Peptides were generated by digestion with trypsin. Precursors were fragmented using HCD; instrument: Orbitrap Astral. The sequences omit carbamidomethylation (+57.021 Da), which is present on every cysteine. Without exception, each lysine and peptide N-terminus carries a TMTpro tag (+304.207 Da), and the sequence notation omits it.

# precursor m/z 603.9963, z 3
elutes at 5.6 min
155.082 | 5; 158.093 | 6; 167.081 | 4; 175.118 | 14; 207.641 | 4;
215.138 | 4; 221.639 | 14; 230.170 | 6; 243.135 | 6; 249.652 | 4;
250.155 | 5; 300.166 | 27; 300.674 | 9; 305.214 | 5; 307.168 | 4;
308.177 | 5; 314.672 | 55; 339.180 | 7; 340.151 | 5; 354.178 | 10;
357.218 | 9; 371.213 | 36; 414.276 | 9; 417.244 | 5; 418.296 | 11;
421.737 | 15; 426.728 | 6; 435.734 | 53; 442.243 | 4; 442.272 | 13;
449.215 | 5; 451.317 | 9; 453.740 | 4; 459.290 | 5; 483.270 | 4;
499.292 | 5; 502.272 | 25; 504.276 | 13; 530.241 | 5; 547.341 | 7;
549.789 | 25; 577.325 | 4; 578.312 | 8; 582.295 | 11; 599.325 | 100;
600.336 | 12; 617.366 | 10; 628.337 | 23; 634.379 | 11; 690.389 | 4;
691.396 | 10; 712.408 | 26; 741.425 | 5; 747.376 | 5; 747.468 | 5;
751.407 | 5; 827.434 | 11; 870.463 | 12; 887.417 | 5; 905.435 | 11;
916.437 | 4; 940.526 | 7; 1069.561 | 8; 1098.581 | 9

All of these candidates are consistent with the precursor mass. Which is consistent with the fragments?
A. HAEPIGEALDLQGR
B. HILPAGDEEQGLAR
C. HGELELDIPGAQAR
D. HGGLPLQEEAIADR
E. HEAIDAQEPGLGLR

C, that is, HGELELDIPGAQAR.

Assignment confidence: near certain, 99%
What each peak is: 155.082 [int. PG] | 158.093 [y1-NH3] | 175.118 [y1] | 215.138 [int. EL-CO] | 221.639 [b1²⁺] | 243.135 [int. EL] | 300.166 [y6²⁺] | 305.214 [intact tag] | 314.672 [b3²⁺] | 354.178 [int. PGAQ] | 371.213 [b4²⁺] | 414.276 [a1] | 426.728 [b5-H2O²⁺] | 435.734 [b5²⁺] | 442.272 [b1] | 483.270 [b6-H2O²⁺] | 499.292 [b2] | 502.272 [y5] | 549.789 [b7²⁺] | 582.295 [y6-NH3] | 599.325 [y6] | 600.336 [a3] | 628.337 [b3] | 712.408 [y7] | 741.425 [b4] | 827.434 [y8] | 870.463 [b5] | 940.526 [y9] | 1069.561 [y10] | 1098.581 [b7]